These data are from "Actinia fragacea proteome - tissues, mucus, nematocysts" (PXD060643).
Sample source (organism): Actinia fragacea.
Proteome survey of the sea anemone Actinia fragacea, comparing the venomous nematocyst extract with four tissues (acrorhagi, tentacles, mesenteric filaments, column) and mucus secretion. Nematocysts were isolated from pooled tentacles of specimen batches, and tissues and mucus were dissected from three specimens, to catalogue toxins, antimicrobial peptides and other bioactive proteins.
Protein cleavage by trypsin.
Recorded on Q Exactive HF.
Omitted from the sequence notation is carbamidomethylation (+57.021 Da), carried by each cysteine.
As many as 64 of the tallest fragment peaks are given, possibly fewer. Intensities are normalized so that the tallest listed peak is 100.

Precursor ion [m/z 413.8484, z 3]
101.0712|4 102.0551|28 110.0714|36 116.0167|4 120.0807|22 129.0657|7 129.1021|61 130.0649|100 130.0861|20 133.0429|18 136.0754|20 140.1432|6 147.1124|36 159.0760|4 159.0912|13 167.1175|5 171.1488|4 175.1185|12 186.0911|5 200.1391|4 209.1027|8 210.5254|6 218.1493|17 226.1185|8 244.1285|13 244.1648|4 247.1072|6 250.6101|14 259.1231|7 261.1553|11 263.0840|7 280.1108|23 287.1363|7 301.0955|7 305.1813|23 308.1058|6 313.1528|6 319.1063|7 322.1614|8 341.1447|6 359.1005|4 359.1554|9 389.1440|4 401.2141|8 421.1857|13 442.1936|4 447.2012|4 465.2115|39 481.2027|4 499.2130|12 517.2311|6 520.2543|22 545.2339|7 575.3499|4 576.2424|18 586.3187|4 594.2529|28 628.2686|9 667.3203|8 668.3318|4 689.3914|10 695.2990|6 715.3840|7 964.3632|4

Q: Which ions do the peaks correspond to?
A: y1 +K = 147.1124; y2 +A = 218.1493; y3 +S = 305.1813; y4 +C = 465.2115; y5 +E = 594.2529; y6 +T = 695.2990; b2 +KD = 244.1285; b3 +D = 359.1554; b4 +W = 545.2339; y1-H2O = 129.1021; y1-NH3 = 130.0861; y2-H2O = 200.1391; y4-H2O = 447.2012; y5-H2O = 576.2424; b2-H2O = 226.1185; b3-H2O = 341.1447; b5-H2O = 628.2686; CSA-H2O internal = 301.0955; CSA internal = 319.1063; immonium E = 102.0551; immonium C(cam) = 133.0429; immonium W = 159.0912

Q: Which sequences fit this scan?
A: KDDWTECSAK - near certain

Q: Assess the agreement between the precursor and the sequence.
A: Against the calculated m/z of 413.8485, the error is -0.3 ppm.

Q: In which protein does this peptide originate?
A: Hemicentin-1-like (LOC116296164, A0A6P8I5H0, Actinia tenebrosa), residues 117 to 126.

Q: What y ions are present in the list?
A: y1, y2, y3, y4, y5 and y6.